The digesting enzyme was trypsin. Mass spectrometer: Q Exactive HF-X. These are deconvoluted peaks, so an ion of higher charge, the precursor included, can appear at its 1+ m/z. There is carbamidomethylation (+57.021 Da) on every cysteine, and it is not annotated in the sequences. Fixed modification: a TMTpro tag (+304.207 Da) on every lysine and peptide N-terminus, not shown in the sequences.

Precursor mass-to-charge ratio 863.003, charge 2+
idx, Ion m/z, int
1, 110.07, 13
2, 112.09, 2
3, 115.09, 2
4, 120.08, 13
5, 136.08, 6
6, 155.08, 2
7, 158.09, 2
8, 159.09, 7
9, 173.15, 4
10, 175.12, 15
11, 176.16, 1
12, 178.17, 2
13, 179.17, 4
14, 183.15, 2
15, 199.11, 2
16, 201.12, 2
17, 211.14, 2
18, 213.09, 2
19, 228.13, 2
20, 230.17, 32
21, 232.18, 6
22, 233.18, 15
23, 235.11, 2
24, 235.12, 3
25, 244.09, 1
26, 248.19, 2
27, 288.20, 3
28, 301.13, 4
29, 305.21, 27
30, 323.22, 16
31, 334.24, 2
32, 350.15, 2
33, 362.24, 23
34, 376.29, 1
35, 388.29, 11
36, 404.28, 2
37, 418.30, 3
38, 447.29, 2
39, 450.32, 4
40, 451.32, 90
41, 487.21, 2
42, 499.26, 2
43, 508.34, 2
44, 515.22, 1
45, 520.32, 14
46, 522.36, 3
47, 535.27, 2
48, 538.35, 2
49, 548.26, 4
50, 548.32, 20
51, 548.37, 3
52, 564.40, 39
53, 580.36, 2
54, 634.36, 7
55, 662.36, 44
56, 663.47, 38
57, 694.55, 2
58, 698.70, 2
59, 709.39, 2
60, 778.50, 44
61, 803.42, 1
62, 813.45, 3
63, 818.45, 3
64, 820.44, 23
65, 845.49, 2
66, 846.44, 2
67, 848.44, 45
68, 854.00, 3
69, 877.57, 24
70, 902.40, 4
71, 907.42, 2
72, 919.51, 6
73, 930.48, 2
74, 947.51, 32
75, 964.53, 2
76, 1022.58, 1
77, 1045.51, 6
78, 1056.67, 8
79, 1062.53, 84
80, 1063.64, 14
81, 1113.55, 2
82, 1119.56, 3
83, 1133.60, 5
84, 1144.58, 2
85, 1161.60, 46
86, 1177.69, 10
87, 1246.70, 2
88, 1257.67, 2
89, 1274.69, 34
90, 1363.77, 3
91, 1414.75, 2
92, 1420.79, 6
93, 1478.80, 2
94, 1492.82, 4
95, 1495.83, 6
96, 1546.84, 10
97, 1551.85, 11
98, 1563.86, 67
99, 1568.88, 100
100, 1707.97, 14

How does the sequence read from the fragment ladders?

At charge 2+, a precursor m/z of 863.003 gives a neutral mass of 1723.991 Da.

y series, reading in from the C-terminus, initial value water plus a proton (19.018):
y1 451.32: +432.30 = K(+304.21)
y2 564.40: +113.08 = L/I
y3 663.47: +99.07 = V
y4 778.50: +115.03 = D
y5 877.57: +99.07 = V
y6 1063.64: +186.07 = W
y7 1177.69: +114.05 = N
y8 1363.77: +186.08 = W
Spacing between the final y ion and MH+: 361.23 = G with the terminal +304.21

Series: b; read from: N-terminus; start: a proton (1.007):
b1 362.24: +361.23 = G with the terminal +304.21
b2 548.32: +186.08 = W
b3 662.36: +114.04 = N
b4 848.44: +186.08 = W
b5 947.51: +99.07 = V
b6 1062.53: +115.02 = D
b7 1161.60: +99.07 = V
b8 1274.69: +113.09 = L/I
Delta (MH+ - H2O - last b): 432.30 = K(+304.21)

Peptide match GWNWVDVIK; calc. mass 1723.991 Da. The ladders do not distinguish L from I.

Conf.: 99%
Fragment annotation: y1 at 451.32; y2 at 564.40; y3 at 663.47; y4 at 778.50; y5 at 877.57; y6 at 1063.64; y7 at 1177.69; y8 at 1363.77; b1 at 362.24; b2 at 548.32; b3 at 662.36; b4 at 848.44; b5 at 947.51; b6 at 1062.53; b7 at 1161.60; b8 at 1274.69; b5-17 at 930.48; b6-17 at 1045.51; b7-17 at 1144.58; b8-17 at 1257.67; a1 at 334.24; a2 at 520.32; a3 at 634.36; a4 at 820.44; a5 at 919.51; a7 at 1133.60; a8 at 1246.70; parent-18^2 at 854.00; internal WN at 301.13; internal WNW at 487.21; internal NWVD at 515.22; immonium W at 159.09; tag ion at 305.21